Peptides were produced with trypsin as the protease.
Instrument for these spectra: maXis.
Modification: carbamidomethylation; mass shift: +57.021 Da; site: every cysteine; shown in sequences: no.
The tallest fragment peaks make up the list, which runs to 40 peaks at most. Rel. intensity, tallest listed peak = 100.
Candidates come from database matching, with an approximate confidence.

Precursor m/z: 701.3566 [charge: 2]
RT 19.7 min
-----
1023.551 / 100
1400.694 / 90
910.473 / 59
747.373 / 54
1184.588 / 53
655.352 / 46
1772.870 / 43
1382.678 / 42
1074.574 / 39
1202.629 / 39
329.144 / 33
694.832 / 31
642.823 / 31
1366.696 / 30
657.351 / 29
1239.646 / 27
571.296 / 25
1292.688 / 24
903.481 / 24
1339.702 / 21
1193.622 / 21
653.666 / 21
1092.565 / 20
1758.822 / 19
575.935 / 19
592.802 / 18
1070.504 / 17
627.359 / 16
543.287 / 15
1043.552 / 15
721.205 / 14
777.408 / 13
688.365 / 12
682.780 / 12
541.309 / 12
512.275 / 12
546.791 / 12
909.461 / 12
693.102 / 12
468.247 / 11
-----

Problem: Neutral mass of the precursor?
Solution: 1400.699 Da. Working: subtract the proton mass 1.00728 from the m/z, then multiply by 2.

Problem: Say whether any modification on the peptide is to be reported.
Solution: None.

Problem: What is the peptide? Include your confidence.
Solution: AQEGLRPGTLCTV - 0.90

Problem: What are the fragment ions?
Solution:
329.144  b3
512.275  b10++
592.802  y11-H2O++
627.359  a6
642.823  b12++
655.352  b6
747.373  y7
903.481  y8
910.473  b9
1023.551  b10
1184.588  y11-H2O
1202.629  y11

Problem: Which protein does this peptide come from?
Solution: Cathepsin G (CTSG, P08311), residues 132 to 144.

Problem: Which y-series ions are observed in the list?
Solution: y7, y8 and y11.